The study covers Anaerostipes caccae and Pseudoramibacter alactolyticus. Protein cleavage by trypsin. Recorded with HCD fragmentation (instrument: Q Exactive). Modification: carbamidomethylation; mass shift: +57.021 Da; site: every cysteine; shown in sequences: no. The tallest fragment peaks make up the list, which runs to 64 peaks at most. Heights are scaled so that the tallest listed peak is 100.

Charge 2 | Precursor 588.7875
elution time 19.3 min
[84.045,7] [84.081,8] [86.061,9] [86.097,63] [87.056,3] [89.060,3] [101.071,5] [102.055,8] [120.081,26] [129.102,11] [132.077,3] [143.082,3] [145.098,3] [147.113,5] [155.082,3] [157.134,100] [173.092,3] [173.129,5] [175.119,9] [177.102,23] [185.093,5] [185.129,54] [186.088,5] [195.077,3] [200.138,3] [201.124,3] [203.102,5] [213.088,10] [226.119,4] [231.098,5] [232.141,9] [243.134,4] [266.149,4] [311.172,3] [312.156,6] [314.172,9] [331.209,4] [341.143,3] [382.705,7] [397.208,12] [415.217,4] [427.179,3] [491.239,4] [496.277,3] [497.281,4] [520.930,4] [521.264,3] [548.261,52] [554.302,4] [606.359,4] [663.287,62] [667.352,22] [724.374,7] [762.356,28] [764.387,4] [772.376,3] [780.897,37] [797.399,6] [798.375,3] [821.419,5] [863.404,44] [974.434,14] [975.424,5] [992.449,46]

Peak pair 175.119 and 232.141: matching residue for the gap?
Measured gap 57.022 versus residue mass 57.021: a match to glycine (G).

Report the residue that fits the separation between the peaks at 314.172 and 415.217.
Gap: 101.045 | Match: threonine (T) | Residue mass: 101.048

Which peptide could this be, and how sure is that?
AIETVDGCVGR, high, 99%

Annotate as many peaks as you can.
y1 175.119
y2 232.141
y3 331.209
y4 491.239
y5 548.261
y6 663.287
y7 762.356
y8 863.404
y9 992.449
b2 185.129
b3 314.172
b4 415.217
y9-H2O 974.434
y9-NH3 975.424
b4-H2O 397.208
b5-H2O 496.277
a2 157.134
int(TV-CO) 173.129
int(TV) 201.124
int(ET-CO) 203.102
int(ET-H2O) 213.088
int(ET) 231.098
int(IE) 243.134
immonium E-H2O 84.045
immonium L/I 86.097
immonium E 102.055

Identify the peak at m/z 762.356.
The m/z 762.356 peak is y7, meaning the last 7 residues (VDGCVGR), charge 1+.